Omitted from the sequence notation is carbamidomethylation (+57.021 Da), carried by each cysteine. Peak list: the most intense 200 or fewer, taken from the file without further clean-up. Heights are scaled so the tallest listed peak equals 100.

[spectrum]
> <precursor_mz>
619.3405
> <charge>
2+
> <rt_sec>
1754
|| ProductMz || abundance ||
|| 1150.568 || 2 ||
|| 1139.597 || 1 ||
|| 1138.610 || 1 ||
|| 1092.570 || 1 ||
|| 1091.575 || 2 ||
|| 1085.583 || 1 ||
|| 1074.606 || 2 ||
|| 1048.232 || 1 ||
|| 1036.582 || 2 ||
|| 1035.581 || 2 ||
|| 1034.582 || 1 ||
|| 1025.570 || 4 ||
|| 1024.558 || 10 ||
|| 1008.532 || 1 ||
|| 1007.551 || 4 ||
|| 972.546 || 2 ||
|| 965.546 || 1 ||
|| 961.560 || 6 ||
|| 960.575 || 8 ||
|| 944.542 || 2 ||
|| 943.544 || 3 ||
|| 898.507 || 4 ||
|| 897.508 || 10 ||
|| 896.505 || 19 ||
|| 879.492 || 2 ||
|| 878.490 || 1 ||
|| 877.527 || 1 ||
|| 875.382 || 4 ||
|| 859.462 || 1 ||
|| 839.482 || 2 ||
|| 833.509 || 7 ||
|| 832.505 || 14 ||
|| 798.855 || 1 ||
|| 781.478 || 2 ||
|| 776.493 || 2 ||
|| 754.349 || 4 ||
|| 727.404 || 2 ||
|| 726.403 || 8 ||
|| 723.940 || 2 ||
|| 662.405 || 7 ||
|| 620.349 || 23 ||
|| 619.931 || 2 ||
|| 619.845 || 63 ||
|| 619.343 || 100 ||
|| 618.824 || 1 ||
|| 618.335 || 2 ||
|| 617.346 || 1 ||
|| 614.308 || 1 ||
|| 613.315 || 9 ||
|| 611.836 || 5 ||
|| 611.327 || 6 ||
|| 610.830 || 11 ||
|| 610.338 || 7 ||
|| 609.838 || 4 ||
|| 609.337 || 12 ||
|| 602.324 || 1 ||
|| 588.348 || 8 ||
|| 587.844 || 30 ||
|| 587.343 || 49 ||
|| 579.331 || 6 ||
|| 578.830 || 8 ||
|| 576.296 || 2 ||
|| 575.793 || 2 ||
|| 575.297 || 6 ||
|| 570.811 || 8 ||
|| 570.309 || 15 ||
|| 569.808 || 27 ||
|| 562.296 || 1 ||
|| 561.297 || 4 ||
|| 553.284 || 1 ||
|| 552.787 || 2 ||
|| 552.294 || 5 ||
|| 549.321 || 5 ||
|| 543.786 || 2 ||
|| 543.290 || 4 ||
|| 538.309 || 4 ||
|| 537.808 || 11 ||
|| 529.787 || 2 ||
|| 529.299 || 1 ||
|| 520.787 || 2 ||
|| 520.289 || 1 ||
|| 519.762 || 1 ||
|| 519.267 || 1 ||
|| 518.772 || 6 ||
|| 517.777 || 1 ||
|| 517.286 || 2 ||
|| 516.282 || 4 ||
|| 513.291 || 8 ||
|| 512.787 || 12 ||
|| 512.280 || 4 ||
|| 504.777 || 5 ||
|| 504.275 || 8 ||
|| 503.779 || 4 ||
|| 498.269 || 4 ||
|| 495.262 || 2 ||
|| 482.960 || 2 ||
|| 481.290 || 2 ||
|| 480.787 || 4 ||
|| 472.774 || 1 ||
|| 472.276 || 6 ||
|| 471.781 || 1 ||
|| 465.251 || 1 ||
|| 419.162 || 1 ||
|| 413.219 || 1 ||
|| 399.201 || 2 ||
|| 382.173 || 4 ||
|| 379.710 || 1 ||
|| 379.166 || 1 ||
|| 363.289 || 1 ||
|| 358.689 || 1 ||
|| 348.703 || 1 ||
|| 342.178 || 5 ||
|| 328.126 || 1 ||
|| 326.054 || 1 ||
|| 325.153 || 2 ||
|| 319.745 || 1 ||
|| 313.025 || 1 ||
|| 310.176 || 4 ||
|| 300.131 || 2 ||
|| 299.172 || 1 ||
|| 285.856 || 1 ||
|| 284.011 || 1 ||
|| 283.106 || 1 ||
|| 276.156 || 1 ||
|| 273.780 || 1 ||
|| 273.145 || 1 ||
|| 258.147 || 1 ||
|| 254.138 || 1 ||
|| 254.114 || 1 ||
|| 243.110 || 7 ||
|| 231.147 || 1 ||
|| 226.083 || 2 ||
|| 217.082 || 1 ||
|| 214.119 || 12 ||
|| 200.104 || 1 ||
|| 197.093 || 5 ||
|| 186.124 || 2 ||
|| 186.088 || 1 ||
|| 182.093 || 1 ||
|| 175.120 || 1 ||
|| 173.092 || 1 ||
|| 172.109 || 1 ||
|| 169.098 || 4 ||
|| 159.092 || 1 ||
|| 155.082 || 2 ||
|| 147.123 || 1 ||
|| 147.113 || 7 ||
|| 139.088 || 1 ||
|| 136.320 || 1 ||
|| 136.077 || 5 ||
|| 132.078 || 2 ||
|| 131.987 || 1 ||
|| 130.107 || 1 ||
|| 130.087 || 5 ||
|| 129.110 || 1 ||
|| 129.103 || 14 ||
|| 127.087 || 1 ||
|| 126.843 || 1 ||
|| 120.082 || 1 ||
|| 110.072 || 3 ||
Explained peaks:
147.113 y1 +K
310.176 y2 +Y
613.315 y4 +RM(+15.99)
726.403 y5 +I
839.482 y6 +L
896.505 y7 +G
1024.558 y8 +Q
512.787 y8(2+)
1138.610 y9 +N
569.808 y9(2+)
214.119 b2 +VN
342.178 b3 +Q
399.201 b4 +G
512.280 b5 +L
781.478 b7 +IR
1091.575 b9 +M(+15.99)Y
129.103 y1-18
130.087 y1-17
549.321 y4-64
662.405 y5-64
832.505 y7-64
879.492 y7-17
1007.551 y8-17
480.787 y8-64(2+)
504.275 y8-17(2+)
1074.606 y9-64
537.808 y9-64(2+)
561.297 y9-17(2+)
197.093 b2-17
325.153 b3-17
382.173 b4-17
495.262 b5-17
186.124 a2
587.343 parent-64(2+)
610.830 parent-17(2+)
619.343 parent(2+)
299.172 int(QGL)
300.131 int(NQG)
413.219 int(NQGL)
136.077 imm Y
130.107 y1-18 M+1
481.290 y8-64(2+) M+1
504.777 y8-17(2+) M+1
513.291 y8(2+) M+1
538.309 y9-64(2+) M+1
570.309 y9(2+) M+1
570.811 y9(2+) M+2
587.844 parent-64(2+) M+1
588.348 parent-64(2+) M+2
611.327 parent-17(2+) M+1
619.845 parent(2+) M+1
620.349 parent(2+) M+2
727.404 y5 M+1
833.509 y7-64 M+1
897.508 y7 M+1
898.507 y7 M+2
1025.570 y8 M+1
1092.570 b9 M+1
Likeliest peptide: VNQGLIRM(+15.99)YK, probability 0.99
Elemental formula: C54H92N16O15S | Explained intensity: 73% | Bond coverage: 9 of 9 | Species: Homo sapiens | Neutral mass: 1236.666 Da

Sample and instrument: Species of origin: Homo sapiens. Peptides were generated by digestion with trypsin. Ion dissociation was performed by HCD.